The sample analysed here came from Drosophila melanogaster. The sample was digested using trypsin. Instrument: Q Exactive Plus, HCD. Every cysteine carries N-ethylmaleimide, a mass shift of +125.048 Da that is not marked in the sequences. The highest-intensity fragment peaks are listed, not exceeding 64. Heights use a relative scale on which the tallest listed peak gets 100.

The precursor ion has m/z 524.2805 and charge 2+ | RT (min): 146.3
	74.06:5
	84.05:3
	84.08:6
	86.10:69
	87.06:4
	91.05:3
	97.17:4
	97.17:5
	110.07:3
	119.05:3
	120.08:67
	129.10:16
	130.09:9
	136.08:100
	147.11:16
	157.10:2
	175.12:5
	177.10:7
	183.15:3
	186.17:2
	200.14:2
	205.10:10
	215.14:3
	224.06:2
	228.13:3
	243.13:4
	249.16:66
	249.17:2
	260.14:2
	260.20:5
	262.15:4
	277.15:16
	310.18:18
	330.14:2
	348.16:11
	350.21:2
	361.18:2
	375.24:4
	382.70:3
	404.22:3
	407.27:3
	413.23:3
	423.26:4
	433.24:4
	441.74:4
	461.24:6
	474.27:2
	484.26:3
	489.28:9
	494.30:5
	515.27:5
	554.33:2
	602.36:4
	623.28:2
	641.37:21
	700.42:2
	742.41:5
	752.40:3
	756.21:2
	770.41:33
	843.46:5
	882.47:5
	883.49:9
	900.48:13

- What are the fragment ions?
  147.11 is y1; 260.20 is y2; 407.27 is y3; 554.33 is y4; 641.37 is y5; 742.41 is y6; 843.46 is y7; 900.48 is y8; 205.10 is b2; 129.10 is y1-18; 130.09 is y1-17; 413.23 is y7-18^2+; 882.47 is y8-18; 441.74 is y8-18^2+; 623.28 is b6-18; 177.10 is a2; 515.27 is prec-18^2+; 74.06 is immonium T; 84.08 is immonium K-17; 86.10 is immonium L/I; 120.08 is immonium F

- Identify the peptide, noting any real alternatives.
  FGTTSFFIK
Posterior probability: 99%
Alternative assignments: none close

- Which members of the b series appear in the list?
  b2.

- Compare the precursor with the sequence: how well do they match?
  Using the theoretical m/z of 524.2791, one obtains an error of +2.6 ppm.

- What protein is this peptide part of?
  Dilute class unconventional myosin, isoform C (didum, A1Z6Z8), residues 552 to 560 (shared; other genes: 1).